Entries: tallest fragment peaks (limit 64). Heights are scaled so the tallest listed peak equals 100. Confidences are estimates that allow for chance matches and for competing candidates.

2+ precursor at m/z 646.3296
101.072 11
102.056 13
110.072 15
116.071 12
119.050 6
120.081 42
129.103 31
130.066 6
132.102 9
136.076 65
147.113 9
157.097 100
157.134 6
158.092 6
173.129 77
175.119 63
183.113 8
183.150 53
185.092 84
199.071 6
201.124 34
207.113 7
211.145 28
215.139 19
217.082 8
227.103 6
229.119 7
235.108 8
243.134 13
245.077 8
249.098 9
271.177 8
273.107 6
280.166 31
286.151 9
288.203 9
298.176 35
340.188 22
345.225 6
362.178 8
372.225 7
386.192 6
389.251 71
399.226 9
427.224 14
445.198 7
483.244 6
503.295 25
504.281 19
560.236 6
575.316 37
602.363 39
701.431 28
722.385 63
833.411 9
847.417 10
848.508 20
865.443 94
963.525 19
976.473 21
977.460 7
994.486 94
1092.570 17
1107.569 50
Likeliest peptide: SPLEE(me)FADTLR, probability 90%
Modified residues: methylation on E5; Elemental formula: C57H90N14O20; Monoisotopic mass: 1290.6456 Da; Precursor error: -0.7 ppm; Intensity explained: 66%; Bonds covered: 9 of 10; Precursor neutral mass: 1290.645 Da; Residues whose order the peaks leave open: S1-P2
Marked peaks:
imm. E	102.056
imm. F	120.081
a2	157.097
y1-NH3	158.092
y1	175.119
internal PL-CO	183.150
b2	185.092
internal DT-H2O	199.071
internal PL	211.145
internal TL	215.139
internal DT	217.082
internal LE	243.134
y2-NH3	271.177
internal EE(me)	273.107
b3-H2O	280.166
y2	288.203
b3	298.176
internal PLE	340.188
y3-NH3	372.225
internal LEE(me)	386.192
y3	389.251
a4	399.226
b4	427.224
internal PLEE(me)	483.244
y4	504.281
y5	575.316
y6	722.385
y7	865.443
y8-H2O	976.473
y8-NH3	977.460
y8	994.486
y9	1107.569

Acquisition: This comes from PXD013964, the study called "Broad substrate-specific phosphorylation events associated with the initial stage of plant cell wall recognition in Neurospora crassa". Sampled organism(s): Neurospora crassa. Sample conditions: strain: FGSC 2489; genotype: wild type; medium: Vogel's salts, pre-grown on 2% sucrose; treatment: D-galacturonic acid + L-rhamnose; dose: 1 mM each; time: 2 minute. Proteins were subjected to digestion with trypsin. Instrument of acquisition: Q Exactive.